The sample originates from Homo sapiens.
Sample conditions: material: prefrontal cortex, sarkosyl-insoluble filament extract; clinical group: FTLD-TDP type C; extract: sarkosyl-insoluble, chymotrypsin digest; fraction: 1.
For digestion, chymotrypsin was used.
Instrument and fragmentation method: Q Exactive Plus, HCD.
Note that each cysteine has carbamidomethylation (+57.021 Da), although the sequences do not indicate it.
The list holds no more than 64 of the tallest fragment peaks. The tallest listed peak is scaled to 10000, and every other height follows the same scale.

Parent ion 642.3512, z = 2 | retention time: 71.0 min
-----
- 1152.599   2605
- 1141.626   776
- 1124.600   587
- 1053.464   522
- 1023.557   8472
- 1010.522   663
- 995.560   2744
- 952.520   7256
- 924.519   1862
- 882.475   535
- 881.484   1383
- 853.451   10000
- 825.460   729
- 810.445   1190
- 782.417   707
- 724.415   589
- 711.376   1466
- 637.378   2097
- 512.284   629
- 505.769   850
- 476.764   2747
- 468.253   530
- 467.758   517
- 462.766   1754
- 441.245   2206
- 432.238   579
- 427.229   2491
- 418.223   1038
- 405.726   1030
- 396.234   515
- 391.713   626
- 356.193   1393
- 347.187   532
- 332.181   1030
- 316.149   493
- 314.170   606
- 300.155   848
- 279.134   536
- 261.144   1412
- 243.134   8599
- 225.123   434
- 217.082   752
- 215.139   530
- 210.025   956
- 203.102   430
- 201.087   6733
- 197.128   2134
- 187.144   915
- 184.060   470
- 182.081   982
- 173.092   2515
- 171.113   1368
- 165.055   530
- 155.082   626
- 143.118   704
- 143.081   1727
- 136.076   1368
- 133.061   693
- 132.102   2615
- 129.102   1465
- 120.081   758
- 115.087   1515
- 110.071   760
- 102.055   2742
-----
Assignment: AAPRLQSEVAEL, 0.99
Elemental formula: C55H94N16O19 | Monoisotopic mass: 1282.6881 Da | Error: -0.2 ppm | Bonds covered: 8 of 11 | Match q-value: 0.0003 | Protein: IST1 homolog (IST1, P53990) | Protein positions: 106-117 | Protein's organism: Homo sapiens | Precursor neutral mass: 1282.688 Da | Order not fixed by the main ion series: P3-R4, L5-Q6
What each peak is:
-----
- 1152.599   2605 (b11)
- 1141.626   776 (y10)
- 1124.600   587 (y10-NH3)
- 1053.464   522 (?)
- 1023.557   8472 (b10)
- 1010.522   663 (?)
- 995.560   2744 (a10)
- 952.520   7256 (b9)
- 924.519   1862 (?)
- 882.475   535 (?)
- 881.484   1383 (?)
- 853.451   10000 (b8)
- 825.460   729 (a8)
- 810.445   1190 (?)
- 782.417   707 (?)
- 724.415   589 (b7)
- 711.376   1466 (PRLQSE internal)
- 637.378   2097 (b6)
- 512.284   629 (b10 2+)
- 505.769   850 (?)
- 476.764   2747 (b9 2+)
- 468.253   530 (b9-NH3 2+)
- 467.758   517 (b9-H2O 2+)
- 462.766   1754 (?)
- 441.245   2206 (?)
- 432.238   579 (?)
- 427.229   2491 (b8 2+)
- 418.223   1038 (b8-H2O 2+)
- 405.726   1030 (?)
- 396.234   515 (b4)
- 391.713   626 (?)
- 356.193   1393 (?)
- 347.187   532 (?)
- 332.181   1030 (y3)
- 316.149   493 (SEV internal)
- 314.170   606 (y3-H2O)
- 300.155   848 (EVA internal)
- 279.134   536 (?)
- 261.144   1412 (y2)
- 243.134   8599 (y2-H2O)
- 225.123   434 (?)
- 217.082   752 (SE internal)
- 215.139   530 (?)
- 210.025   956 (?)
- 203.102   430 (?)
- 201.087   6733 (AE internal)
- 197.128   2134 (?)
- 187.144   915 (?)
- 184.060   470 (?)
- 182.081   982 (?)
- 173.092   2515 (AE-CO internal)
- 171.113   1368 (VA internal)
- 165.055   530 (?)
- 155.082   626 (?)
- 143.118   704 (VA-CO internal)
- 143.081   1727 (b2)
- 136.076   1368 (?)
- 133.061   693 (?)
- 132.102   2615 (y1)
- 129.102   1465 (?)
- 120.081   758 (?)
- 115.087   1515 (a2)
- 110.071   760 (?)
- 102.055   2742 (Imm-E)
-----